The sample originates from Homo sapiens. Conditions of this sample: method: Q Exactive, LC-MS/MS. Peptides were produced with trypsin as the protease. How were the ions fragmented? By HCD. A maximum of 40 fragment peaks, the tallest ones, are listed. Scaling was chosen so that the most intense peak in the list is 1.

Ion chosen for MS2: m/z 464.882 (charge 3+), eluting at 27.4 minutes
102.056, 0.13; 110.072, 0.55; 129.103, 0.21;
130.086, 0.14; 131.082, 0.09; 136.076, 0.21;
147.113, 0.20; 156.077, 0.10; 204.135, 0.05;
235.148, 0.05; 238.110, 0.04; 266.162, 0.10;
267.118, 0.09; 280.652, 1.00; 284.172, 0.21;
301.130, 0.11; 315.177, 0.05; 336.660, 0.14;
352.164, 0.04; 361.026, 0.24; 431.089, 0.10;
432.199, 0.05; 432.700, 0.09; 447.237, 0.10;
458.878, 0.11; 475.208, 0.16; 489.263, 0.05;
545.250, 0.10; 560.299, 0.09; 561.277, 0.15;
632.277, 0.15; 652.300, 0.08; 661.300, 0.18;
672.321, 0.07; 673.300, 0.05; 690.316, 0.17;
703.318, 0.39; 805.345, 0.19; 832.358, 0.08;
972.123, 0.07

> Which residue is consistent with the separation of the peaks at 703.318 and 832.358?
They sit 129.040 apart, and that matches glutamate (E) (residue mass 129.043).

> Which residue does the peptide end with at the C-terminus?
Lysine (K).

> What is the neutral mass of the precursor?
The value is 1391.624 Da, the product of (m/z − 1.00728) and 3.

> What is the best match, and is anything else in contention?
ASRC[Carbamidomethyl]LDENYHK (confidence 0.99)

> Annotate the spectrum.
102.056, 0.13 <imm(E)>; 110.072, 0.55 <imm(H)>; 129.103, 0.21 <y1-H2O>;
130.086, 0.14 <y1-NH3>; 131.082, 0.09 <a2>; 136.076, 0.21 <imm(Y)>;
147.113, 0.20 <y1>; 156.077, 0.10 <?>; 204.135, 0.05 <?>;
235.148, 0.05 <?>; 238.110, 0.04 <b4++>; 266.162, 0.10 <y2-H2O>;
267.118, 0.09 <?>; 280.652, 1.00 <?>; 284.172, 0.21 <y2>;
301.130, 0.11 <int(YH)>; 315.177, 0.05 <b3>; 336.660, 0.14 <y5-H2O++>;
352.164, 0.04 <b6++>; 361.026, 0.24 <?>; 431.089, 0.10 <?>;
432.199, 0.05 <?>; 432.700, 0.09 <?>; 447.237, 0.10 <y3>;
458.878, 0.11 <precursor-H2O+++>; 475.208, 0.16 <b4>; 489.263, 0.05 <?>;
545.250, 0.10 <int(RC[Carbamidomethyl]LD)>; 560.299, 0.09 <?>; 561.277, 0.15 <y4>;
632.277, 0.15 <?>; 652.300, 0.08 <y10-H2O++>; 661.300, 0.18 <y10++>;
672.321, 0.07 <?>; 673.300, 0.05 <y5-NH3>; 690.316, 0.17 <y5>;
703.318, 0.39 <b6>; 805.345, 0.19 <y6>; 832.358, 0.08 <b7>;
972.123, 0.07 <?>

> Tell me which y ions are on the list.
y1, y2, y3, y4, y5, y6 and y10.